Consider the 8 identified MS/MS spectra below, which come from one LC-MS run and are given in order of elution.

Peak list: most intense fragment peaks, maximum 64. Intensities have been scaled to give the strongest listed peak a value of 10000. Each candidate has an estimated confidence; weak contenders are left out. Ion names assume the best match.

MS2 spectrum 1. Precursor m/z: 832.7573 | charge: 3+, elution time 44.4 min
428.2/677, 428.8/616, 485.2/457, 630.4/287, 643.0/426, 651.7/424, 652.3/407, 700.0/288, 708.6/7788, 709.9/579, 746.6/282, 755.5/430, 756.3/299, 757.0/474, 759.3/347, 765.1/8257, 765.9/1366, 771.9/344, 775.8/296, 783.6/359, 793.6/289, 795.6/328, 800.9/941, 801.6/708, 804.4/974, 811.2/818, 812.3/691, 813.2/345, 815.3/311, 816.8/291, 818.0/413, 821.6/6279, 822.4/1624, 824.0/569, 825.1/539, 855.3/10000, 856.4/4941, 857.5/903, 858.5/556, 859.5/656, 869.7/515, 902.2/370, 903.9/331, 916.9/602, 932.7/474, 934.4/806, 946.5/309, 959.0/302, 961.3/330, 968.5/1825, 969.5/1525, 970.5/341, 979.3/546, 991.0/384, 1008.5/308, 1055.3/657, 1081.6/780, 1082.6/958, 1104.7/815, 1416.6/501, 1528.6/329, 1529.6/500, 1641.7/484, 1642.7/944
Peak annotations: y5 630.4, y7 855.3, y8 968.5, y9 1081.6, b6 859.5, b7 946.5, b10 2+ 708.6, b11 1528.6, b11 2+ 765.1, b12 1641.7, b12 2+ 821.6, b14 2+ 934.4, b15 2+ 991.0, b17 2+ 1104.7, y7 iso1 856.4
Match: (+229.16)-NTNDANSC(+125.05)QIIIPQNQVNR
Estimated confidence: probable
Alternative assignments: none
Mods: a TMT 6/10/11-plex tag on the N-terminus and N-ethylmaleimide on C8

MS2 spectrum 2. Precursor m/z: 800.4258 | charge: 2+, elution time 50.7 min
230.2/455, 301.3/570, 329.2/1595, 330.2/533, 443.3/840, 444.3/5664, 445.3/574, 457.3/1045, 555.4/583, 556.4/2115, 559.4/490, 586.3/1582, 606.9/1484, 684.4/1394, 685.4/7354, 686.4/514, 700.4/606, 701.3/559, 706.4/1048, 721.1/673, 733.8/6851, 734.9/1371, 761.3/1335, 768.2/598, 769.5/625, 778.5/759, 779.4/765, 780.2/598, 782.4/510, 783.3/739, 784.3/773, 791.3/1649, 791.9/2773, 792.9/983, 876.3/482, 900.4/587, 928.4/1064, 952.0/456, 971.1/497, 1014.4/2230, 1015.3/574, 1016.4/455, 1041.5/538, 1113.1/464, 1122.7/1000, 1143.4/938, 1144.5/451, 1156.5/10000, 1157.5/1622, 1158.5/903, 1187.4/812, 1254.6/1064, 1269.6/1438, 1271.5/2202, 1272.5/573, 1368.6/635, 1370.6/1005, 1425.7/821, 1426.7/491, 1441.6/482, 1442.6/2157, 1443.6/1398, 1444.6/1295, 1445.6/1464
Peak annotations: y4 444.3, y5 559.4, y8 1014.4, y9 1143.4, y10 1271.5, b1 329.2, b2 457.3, b3 586.3, b4 700.4, b5 928.4, b6 1041.5, b7 1156.5, b8 1269.6, b9 1368.6, b10 1425.7, y10-NH3 1254.6, a1 301.3, parent-H2O 2+ 791.3, y4 iso1 445.3, y8 iso1 1015.3, y9 iso1 1144.5, b7 iso1 1157.5, y10 iso1 1272.5, b10 iso1 1426.7
Match: (+229.16)-VQENC(+125.05)IDLVGR
Estimated confidence: confident
Alternative assignments: none
Mods: a TMT 6/10/11-plex tag on the N-terminus and N-ethylmaleimide on C5

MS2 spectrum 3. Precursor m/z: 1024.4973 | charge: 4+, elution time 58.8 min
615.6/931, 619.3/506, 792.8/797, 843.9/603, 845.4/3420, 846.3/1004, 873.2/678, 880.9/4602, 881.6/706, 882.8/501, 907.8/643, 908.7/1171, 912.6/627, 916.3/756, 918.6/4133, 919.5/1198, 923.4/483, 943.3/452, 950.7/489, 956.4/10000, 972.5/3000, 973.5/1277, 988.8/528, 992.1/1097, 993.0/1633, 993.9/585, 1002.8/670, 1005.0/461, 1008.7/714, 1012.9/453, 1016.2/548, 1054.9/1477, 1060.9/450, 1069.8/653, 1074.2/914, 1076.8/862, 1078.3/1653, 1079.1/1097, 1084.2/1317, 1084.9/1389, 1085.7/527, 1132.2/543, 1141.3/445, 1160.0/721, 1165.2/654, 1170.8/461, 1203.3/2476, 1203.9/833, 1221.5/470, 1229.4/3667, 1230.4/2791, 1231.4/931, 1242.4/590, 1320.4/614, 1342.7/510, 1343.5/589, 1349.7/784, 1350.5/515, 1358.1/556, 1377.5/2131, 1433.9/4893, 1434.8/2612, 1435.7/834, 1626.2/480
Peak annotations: y5 619.3, y7 845.4, y8 916.3, y11 1229.4, y11 2+ 615.6, y12 1342.7, y17 2+ 1076.8, y18 2+ 1141.3, b12 2+ 792.8, b14 2+ 907.8, b15 2+ 972.5, b20 2+ 1377.5, b20 3+ 918.6, b21 2+ 1433.9, b21 3+ 956.4, b25 3+ 1084.2, b28 3+ 1203.3, y21 3+ or b19 3+ 880.9, y7 iso1 846.3, y11 iso1 1230.4
Match: (+229.16)-THEDTTGQC(+125.05)GAETEEPEK(+229.16)IILPESAPEMPDTR
Estimated confidence: probable
Alternative assignments: none
Mods: a TMT 6/10/11-plex tag on the N-terminus, N-ethylmaleimide on C9 and a TMT 6/10/11-plex tag on K18

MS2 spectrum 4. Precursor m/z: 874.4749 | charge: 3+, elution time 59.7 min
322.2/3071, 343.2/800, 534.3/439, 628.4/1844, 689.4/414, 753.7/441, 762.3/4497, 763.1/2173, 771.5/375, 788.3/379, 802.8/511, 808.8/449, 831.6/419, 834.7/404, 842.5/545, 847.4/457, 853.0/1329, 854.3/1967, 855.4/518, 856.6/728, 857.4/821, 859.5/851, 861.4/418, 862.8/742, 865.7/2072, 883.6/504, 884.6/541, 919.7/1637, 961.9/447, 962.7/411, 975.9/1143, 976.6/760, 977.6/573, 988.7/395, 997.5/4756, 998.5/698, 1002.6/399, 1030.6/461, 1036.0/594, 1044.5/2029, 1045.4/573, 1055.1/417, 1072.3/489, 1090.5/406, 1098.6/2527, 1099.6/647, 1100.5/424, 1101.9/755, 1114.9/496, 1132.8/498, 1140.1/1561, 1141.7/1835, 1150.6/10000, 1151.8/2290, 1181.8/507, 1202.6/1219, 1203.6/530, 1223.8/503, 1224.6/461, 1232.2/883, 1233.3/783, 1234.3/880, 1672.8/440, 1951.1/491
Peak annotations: y2 322.2, y4 534.3, y13 2+ 762.3, y17 2+ 961.9, y18 2+ 997.5, y19 2+ 1055.1, y20 2+ 1090.5, y21 2+ 1140.1, b1 343.2, b4 628.4, b9 1098.6, b14 2+ 834.7, b16 2+ 919.7, b17 1951.1, b17 2+ 975.9, b18 2+ 1044.5, b20 2+ 1150.6, y18-H2O 2+ 988.7, b20-H2O 2+ 1141.7, a7 856.6, b9 iso1 1099.6
Match: (+229.16)-IVADAANVDGRENLVAIHPDFR
Estimated confidence: confident
Alternative assignments: none
Mods: a TMT 6/10/11-plex tag on the N-terminus

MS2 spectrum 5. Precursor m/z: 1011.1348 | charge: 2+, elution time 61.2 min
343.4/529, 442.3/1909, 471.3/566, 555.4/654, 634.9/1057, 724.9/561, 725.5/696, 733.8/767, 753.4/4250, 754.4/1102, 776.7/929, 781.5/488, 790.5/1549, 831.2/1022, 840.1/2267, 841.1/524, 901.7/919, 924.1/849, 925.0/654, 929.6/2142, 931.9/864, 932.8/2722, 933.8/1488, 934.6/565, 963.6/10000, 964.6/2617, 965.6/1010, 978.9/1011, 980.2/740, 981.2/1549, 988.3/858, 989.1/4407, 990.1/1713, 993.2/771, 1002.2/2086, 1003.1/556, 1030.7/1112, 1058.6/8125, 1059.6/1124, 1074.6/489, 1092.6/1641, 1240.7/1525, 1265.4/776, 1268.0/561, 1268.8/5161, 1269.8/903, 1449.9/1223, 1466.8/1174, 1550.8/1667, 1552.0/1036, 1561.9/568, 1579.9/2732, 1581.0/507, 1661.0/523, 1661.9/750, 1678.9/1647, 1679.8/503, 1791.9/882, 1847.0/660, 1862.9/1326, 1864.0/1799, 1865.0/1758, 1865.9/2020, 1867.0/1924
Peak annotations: y4 442.3, y7 753.4, y9 963.6, y10 1092.6, y11 1449.9, y11 2+ 725.5, y12 1550.8, y13 1678.9, y13 2+ 840.1, b1 343.4, b2 471.3, b4 929.6, b5 1058.6, b7 1268.8, b7 2+ 634.9, b9 1466.8, b9 2+ 733.8, b10 1579.9, b10 2+ 790.5, b13 1847.0, b13 2+ 924.1, y10-H2O 1074.6, y13-H2O 1661.0, y13-NH3 1661.9, b10-H2O 1561.9, a4 901.7, a5 1030.7, a7 1240.7, parent-H2O 2+ 1002.2, y7 iso1 754.4, y9 iso1 964.6, b5 iso1 1059.6, b7 iso1 1269.8, y12 iso1 1552.0, b10 iso1 1581.0, y13 iso1 1679.8
Match: (+229.16)-IQTK(+229.16)EPLPTLPLGR
Estimated confidence: confident
Alternative assignments: none
Mods: a TMT 6/10/11-plex tag on the N-terminus and a TMT 6/10/11-plex tag on K4

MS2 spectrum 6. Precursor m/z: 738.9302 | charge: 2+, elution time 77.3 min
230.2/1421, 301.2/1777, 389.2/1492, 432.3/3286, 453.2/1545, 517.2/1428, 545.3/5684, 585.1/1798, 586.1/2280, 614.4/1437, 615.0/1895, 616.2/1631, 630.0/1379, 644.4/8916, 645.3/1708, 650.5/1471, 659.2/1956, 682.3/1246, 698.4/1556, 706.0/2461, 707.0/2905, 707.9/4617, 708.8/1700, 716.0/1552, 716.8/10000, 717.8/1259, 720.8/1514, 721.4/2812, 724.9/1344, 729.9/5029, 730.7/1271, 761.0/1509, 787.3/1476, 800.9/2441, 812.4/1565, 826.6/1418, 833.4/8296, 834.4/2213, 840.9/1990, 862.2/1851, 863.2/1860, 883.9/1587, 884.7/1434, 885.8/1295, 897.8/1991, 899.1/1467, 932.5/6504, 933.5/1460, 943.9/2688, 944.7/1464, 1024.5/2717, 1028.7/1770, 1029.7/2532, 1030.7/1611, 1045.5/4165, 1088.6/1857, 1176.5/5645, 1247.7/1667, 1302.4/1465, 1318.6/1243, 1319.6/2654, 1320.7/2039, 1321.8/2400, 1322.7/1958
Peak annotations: y3 389.2, y7 833.4, y8 932.5, y9 1045.5, y10 1176.5, b1 301.2, b2 432.3, b3 545.3, b4 644.4, b6 812.4, b8 1088.6, a3 517.2, parent-H2O 2+ 729.9, b4 iso1 645.3, y7 iso1 834.4, y8 iso1 933.5
Match: (+229.16)-AMIVPAFETLR
Estimated confidence: confident
Alternative assignments: none
Mods: a TMT 6/10/11-plex tag on the N-terminus

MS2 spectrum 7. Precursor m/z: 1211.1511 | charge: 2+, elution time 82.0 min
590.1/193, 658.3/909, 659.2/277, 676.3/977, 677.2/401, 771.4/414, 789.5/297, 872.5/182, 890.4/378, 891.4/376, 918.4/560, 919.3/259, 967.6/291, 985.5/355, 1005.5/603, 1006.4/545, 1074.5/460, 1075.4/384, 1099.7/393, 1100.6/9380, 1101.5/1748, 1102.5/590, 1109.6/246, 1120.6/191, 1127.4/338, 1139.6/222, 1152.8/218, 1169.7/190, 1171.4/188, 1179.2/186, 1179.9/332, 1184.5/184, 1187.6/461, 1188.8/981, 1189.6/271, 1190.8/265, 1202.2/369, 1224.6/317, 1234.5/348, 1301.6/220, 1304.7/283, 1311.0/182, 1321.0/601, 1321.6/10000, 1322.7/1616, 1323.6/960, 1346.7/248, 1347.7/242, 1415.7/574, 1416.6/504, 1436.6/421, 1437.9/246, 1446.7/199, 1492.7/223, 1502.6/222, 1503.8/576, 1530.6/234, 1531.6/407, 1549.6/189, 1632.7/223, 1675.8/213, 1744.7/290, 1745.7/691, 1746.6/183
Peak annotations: y8 1127.4, y9 1224.6, y10 1321.6, y11 1436.6, b4 658.3, b5 771.4, b6 872.5, b7 985.5, b8 1100.6, y8-H2O 1109.6, y10-NH3 1304.7, b7-H2O 967.6, parent-H2O 2+ 1202.2, b4 iso1 659.2, b8 iso1 1101.5, y10 iso1 1322.7
Match: (+229.16)-ELADITLDPPPNC(+125.05)SAGPK(+229.16)
Estimated confidence: probable
Alternative assignments: none
Mods: a TMT 6/10/11-plex tag on the N-terminus, N-ethylmaleimide on C13 and a TMT 6/10/11-plex tag on K18

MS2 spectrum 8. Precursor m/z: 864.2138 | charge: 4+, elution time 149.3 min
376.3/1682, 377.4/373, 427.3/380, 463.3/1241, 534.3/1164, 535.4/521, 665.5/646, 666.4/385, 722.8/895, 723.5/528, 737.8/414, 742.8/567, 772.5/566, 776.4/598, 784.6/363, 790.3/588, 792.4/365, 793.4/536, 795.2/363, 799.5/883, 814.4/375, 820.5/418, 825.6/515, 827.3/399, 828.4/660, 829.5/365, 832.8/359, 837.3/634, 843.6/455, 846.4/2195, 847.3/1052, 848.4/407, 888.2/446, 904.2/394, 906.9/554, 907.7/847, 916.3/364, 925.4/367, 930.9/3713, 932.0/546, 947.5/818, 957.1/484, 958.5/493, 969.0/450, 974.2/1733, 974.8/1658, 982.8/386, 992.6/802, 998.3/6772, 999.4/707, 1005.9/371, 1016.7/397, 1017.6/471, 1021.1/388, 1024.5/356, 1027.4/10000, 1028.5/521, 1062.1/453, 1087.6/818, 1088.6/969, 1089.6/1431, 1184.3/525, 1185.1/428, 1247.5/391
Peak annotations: y1 376.3, y2 463.3, y3 534.3, y4 665.5, y6 793.4, y19 2+ 1062.1, y21 2+ 1184.3, b6 846.4, b9 1087.6, y1 iso1 377.4, y3 iso1 535.4, b6 iso1 847.3
Match: (+229.16)-VSMELGGLAPFIVFDSANVDQAVAGAMASK(+229.16)
Estimated confidence: probable
Alternative assignments: none
Mods: a TMT 6/10/11-plex tag on the N-terminus and a TMT 6/10/11-plex tag on K30

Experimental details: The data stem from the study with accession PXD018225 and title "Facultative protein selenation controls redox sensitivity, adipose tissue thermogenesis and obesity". Sample source (organism): Mus musculus. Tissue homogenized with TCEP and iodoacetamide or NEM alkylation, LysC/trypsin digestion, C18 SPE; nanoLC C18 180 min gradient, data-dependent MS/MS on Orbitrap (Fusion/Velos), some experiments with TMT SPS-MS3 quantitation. Proteins were cut into peptides with trypsin. Acquisition: CID on LTQ Orbitrap Velos. The fragment scans are low resolution (about ±0.5 m/z).